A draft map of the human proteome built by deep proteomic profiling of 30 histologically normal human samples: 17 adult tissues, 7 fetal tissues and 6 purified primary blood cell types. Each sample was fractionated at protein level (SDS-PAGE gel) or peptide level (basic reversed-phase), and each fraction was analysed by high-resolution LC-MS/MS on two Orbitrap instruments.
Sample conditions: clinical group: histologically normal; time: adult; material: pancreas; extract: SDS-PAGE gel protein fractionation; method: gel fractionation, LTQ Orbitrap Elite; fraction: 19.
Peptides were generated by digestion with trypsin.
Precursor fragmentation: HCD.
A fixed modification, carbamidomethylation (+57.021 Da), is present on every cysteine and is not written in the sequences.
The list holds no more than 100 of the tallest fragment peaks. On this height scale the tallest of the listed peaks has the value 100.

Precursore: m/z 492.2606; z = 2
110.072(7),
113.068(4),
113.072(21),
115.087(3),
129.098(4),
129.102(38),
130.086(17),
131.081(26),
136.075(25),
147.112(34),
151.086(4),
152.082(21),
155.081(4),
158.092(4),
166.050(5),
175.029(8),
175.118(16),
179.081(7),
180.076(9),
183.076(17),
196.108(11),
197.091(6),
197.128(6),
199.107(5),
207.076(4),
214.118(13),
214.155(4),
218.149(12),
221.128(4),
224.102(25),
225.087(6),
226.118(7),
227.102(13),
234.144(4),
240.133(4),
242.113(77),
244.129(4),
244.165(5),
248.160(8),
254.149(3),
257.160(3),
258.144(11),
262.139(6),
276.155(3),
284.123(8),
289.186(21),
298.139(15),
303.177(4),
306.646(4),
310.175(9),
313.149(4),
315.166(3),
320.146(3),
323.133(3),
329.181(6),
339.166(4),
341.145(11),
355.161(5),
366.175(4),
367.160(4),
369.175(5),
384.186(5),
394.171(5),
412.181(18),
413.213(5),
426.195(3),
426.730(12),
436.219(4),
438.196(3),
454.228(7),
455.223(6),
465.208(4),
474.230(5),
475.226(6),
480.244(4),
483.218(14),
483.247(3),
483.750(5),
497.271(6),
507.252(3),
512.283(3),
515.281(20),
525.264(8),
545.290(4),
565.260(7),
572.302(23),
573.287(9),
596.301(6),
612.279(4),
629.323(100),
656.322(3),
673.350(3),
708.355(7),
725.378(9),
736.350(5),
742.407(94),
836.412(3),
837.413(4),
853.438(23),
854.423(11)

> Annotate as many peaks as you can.
147.112  y1 +K
218.149  y2 +A
289.186  y3 +A
515.281  y5 +PE
258.144  y5++
572.302  y6 +G
629.323  y7 +G
315.166  y7++
742.407  y8 +L
242.113  b2 +[Acetyl]-AQ
837.413  b9
129.102  y1-H2O
130.086  y1-NH3
497.271  y5-H2O
725.378  y8-NH3
853.438  y9-NH3
426.730  y9-H2O++
224.102  b2-H2O
225.087  b2-NH3
214.118  a2
483.750  prec-NH3++
155.081  internal GP
199.107  internal PE-CO
227.102  internal PE
284.123  internal GPE
298.139  internal PEA
341.145  internal GGPE
355.161  internal GPEA
369.175  internal PEAA

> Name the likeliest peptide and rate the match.
1. [Acetyl]-AQLGGPEAAK, probability 0.99

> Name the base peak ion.
The ion at m/z 629.323 is y7, corresponding to the last 7 residues (GGPEAAK), charge 1+.